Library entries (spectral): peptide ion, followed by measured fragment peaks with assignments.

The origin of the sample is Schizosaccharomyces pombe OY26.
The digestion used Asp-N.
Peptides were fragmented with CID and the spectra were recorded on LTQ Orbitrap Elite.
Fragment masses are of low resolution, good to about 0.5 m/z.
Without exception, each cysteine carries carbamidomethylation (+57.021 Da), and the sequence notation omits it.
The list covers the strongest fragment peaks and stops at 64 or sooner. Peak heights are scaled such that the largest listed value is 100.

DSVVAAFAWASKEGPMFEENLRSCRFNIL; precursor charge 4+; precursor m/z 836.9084
1072.8; 13 / 1072.0; 3 / 1057.3; 21 / 1048.9; 16 / 1047.9; 3 / 1034.7; 4 / 1019.5; 2 / 1018.6; 1
1015.9; 85 / 1015.1; 11 / 1006.0; 2 / 998.1; 2 / 992.5; 9 / 984.8; 4 / 982.7; 100 / 981.9; 9
976.5; 3 / 971.9; 2 / 964.6; 9 / 963.6; 18 "y15 2+" / 960.5; 2 / 959.1; 35 / 958.3; 3 / 953.0; 2
935.4; 24 / 934.6; 2 / 932.5; 2 / 930.3; 2 / 915.6; 4 / 913.4; 2 / 911.5; 1 / 905.2; 2
886.5; 6 / 885.8; 3 / 863.8; 2 / 862.7; 10 / 849.8; 6 / 808.5; 2 / 801.1; 4 / 800.4; 3
799.8; 2 / 792.1; 2 / 787.0; 2 / 782.8; 2 / 776.7; 10 "y19 3+" / 761.2; 3 "b8" / 758.7; 2 / 748.9; 2
747.7; 7 / 716.3; 1 / 711.6; 2 / 710.7; 3 / 701.9; 1 / 691.3; 2 / 690.4; 2 / 678.6; 1
673.2; 1 / 661.9; 3 / 643.0; 13 "y15 3+" / 618.4; 2 / 617.4; 2 / 551.3; 2 / 302.3; 1 / 284.1; 3 "b3-H2O"
Match probability: 99%

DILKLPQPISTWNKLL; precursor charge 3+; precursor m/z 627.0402
874.9; 100 "b15 2+" / 874.3; 20 / 866.5; 7 / 862.5; 8 "y7 isotope" / 861.4; 22 "y7" / 833.9; 4 / 827.3; 9 / 826.3; 30 "y14 2+"
818.5; 57 / 817.6; 5 / 810.5; 4 / 809.4; 15 "b7 isotope" / 808.5; 43 "b7" / 792.1; 5 / 790.4; 6 / 785.8; 5
775.7; 6 / 774.3; 8 "y6" / 769.9; 7 / 765.3; 7 / 762.6; 4 / 760.9; 9 / 760.1; 4 / 754.3; 8 "b13 2+"
746.7; 5 / 738.5; 6 / 726.1; 7 / 715.9; 5 / 713.1; 8 / 703.9; 12 / 701.4; 4 / 697.6; 4
696.6; 9 / 694.7; 4 / 693.2; 6 / 679.3; 5 / 677.5; 12 / 674.6; 10 / 673.4; 11 "y5" / 671.5; 6
669.2; 5 / 667.6; 10 / 660.5; 7 / 659.5; 5 / 658.0; 4 / 644.9; 6 / 599.3; 5 / 598.5; 5
595.0; 10 "b11-H2O 2+" / 592.4; 8 / 591.4; 5 / 583.4; 18 "b5" / 581.2; 6 / 580.4; 4 / 568.9; 4 / 545.9; 9 "b14 3+"
539.6; 6 / 536.7; 25 "y9 2+" / 518.4; 6 / 510.0; 14 "b9 2+" / 496.1; 14 / 453.5; 12 "b8 2+" / 229.0; 5 "b2" / 201.0; 7 "a2"
Match probability: 99%